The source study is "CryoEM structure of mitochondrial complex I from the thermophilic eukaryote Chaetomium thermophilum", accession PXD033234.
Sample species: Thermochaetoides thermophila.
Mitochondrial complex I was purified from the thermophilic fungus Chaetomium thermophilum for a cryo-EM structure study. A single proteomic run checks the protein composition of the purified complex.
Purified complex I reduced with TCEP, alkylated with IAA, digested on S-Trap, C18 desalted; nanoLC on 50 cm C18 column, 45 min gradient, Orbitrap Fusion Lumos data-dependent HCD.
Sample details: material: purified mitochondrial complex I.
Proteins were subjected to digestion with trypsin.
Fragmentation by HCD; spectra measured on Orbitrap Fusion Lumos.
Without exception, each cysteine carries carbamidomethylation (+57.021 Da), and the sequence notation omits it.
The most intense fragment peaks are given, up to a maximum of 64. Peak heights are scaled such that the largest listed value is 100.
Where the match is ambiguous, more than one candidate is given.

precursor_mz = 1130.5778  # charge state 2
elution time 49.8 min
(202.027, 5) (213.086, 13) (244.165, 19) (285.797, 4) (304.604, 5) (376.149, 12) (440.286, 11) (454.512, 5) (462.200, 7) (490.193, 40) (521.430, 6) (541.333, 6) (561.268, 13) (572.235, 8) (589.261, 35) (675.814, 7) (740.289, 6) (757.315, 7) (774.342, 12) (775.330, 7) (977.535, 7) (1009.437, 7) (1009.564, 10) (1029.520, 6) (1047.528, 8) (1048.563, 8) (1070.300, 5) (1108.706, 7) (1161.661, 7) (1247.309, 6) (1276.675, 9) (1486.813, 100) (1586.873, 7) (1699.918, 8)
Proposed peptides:
1) NAPDYNVPIDIATSTFTPVPK, probability 90%
PTMs: none
Formula: C103H158N24O33
Bonds covered: 8 of 20
From protein: NADH dehydrogenase [ubiquinone] iron-sulfur protein 4, mitochondrial (CTHT_0039340, G0S3Y7)
Protein positions: 59-79
Protein's organism: Chaetomium thermophilum
Neutral mass: 2259.141 Da
Peaks accounted for: y2 (244.165); y4 (440.286); y5 (541.333); y9 (977.535); y10 (1048.563); y12 (1276.675); y14 (1486.813); y16 (1699.918); b7 (774.342); y19-NH3++ (1029.520); b7-NH3 (757.315); internal PD (213.086); internal PDY (376.149); internal PDYN (490.193); internal PDYNV (589.261)